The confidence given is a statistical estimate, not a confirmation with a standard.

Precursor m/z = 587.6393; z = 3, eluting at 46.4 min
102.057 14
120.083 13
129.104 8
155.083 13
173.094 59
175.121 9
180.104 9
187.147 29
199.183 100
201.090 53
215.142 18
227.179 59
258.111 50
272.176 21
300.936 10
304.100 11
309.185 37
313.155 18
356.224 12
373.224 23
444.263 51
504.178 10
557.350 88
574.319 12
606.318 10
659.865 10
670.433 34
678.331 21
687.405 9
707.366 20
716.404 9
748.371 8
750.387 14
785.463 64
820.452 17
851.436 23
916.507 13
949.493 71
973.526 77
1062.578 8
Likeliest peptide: M(+15.99)AGDRLDDAIIHYVR
Reliability: low, 60%
Not ruled out: none
Precursor neutral mass: 1759.896 Da
Fragment ions: y1 at 175.121 | y4 at 574.319 | y5 at 687.405

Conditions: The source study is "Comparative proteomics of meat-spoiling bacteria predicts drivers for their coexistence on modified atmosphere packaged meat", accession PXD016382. Sample details: material: bacterial cells; medium: meat simulation medium; time: exponential growth phase. The digest was prepared with trypsin. MS instrument: Q Exactive HF-X | fragmentation: HCD.